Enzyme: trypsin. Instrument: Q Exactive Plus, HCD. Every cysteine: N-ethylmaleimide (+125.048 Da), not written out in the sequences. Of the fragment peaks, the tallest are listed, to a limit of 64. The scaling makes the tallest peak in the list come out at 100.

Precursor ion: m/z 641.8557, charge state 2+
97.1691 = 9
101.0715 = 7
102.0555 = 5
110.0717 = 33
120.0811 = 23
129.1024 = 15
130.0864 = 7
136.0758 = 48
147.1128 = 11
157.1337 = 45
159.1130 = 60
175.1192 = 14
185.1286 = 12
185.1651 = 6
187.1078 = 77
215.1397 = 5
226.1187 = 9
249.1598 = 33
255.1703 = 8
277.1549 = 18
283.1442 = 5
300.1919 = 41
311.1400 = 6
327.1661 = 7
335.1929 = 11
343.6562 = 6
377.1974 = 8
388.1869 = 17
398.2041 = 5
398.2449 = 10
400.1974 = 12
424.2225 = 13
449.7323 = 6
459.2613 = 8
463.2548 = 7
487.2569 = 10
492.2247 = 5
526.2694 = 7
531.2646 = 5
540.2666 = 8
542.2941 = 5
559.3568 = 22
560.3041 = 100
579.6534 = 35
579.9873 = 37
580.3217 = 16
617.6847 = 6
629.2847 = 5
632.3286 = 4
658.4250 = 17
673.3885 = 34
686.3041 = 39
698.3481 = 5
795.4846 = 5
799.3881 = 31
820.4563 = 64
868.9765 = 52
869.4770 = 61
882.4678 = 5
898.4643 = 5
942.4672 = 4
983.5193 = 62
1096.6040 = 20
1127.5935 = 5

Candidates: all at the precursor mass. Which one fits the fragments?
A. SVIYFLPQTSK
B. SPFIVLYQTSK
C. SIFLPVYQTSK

Which one? A, SVIYFLPQTSK. Count the b and y ions that match: 10 for A, 4 for B and 4 for C.

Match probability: 0.99
Ion assignments: 147.1128 y1 | 335.1929 y3 | 560.3041 y5 | 673.3885 y6 | 983.5193 y8 | 1096.6040 y9 | 187.1078 b2 | 300.1919 b3 | 463.2548 b4 | 820.4563 b7 | 129.1024 y1-H2O | 130.0864 y1-NH3 | 542.2941 y5-H2O | 159.1130 a2 | 226.1187 internal-PQ | 249.1598 internal-IY-CO | 277.1549 internal-IY | 283.1442 internal-YF-CO | 311.1400 internal-YF | 327.1661 internal-PQT | 424.2225 internal-IYF | 101.0715 Q immonium | 120.0811 F immonium | 136.0758 Y immonium
Probable second peptide in the scan: ALPSERVEPFHVSLAIR/3 at m/z 641.03, with 175.1192 y1 | 185.1286 b2 | 559.3568 y5 | 658.4250 y6 | 795.4846 y7 | 882.4678 b8